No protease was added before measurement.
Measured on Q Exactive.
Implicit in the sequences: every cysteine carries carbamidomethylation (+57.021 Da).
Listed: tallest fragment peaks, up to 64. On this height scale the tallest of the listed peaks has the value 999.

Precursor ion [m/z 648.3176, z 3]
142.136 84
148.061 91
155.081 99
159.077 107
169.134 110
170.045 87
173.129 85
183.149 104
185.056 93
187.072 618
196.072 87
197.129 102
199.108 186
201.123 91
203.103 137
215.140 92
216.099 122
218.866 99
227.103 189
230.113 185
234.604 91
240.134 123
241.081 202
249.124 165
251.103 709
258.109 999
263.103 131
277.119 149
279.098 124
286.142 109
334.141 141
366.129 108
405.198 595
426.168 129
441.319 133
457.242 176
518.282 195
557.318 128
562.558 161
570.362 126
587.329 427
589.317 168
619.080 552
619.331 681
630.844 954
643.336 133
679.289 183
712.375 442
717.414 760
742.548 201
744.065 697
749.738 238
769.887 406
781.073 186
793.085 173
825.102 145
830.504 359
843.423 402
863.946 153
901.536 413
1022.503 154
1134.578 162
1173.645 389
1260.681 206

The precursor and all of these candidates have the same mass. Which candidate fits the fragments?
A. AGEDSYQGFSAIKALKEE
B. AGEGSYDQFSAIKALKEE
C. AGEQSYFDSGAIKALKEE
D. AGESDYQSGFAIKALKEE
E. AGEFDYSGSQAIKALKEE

E
Matched b and y ion counts: 11 for A, 11 for B, 11 for C, 11 for D and 16 for E.

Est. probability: 99%
Fragment assignments:
- 148.061: y1 +E
- 405.198: y3 +KE
- 203.103: y3++
- 518.282: y4 +L
- 589.317: y5 +A
- 717.414: y6 +K
- 830.504: y7 +I
- 901.536: y8 +A
- 1173.645: y11 +GSQ
- 587.329: y11++
- 1260.681: y12 +S
- 630.844: y12++
- 712.375: y13++ +Y
- 843.423: y15++ +FD
- 258.109: b3 +AGE
- 769.887: b15++
- 230.113: a3
- 159.077: internal GE-CO
- 187.072: internal GE
- 216.099: internal SQ
- 249.124: internal EF-CO
- 251.103: internal YS
- 263.103: internal FD
- 277.119: internal EF
- 279.098: internal DY
- 334.141: internal GEF
- 366.129: internal DYS
- 426.168: internal FDY
- 441.319: internal KALK